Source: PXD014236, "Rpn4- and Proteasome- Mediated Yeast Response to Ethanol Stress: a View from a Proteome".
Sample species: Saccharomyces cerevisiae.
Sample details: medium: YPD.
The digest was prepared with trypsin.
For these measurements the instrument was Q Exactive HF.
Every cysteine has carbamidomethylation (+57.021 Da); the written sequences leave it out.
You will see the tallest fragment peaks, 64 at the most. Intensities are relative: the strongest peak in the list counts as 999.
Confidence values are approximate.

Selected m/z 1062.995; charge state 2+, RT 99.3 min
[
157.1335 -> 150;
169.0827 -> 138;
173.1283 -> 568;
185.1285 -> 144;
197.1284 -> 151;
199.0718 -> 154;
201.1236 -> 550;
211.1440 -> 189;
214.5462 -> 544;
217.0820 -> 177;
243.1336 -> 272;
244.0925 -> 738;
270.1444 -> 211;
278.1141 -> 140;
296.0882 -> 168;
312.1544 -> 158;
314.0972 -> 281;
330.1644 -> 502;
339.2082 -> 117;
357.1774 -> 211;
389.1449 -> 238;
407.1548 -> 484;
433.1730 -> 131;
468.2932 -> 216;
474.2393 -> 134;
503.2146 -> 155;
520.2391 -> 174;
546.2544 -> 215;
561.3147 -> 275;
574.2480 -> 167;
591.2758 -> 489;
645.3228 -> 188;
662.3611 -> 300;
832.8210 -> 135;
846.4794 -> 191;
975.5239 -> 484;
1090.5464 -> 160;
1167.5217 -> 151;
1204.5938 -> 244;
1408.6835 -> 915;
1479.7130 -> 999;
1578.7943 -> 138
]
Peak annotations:
y4	561.3147
y5	662.3611
y7	846.4794
y8	975.5239
y9	1090.5464
y10	1204.5938
y12	1408.6835
y13	1479.7130
y14	1578.7943
b2	217.0820
b2-H2O	199.0718
b3-H2O	314.0972
Proposed peptides: {"ESDQSVAGFNDEAITSWLR": "99%"}
PTMs: none | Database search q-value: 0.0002 | Protein match: Eukaryotic translation initiation factor 3 subunit A (RPG1, P38249) | Species: Saccharomyces cerevisiae | Residues the ladder does not order: E1-S2, D3-S5, G8-F9, A13-I14, S16-R19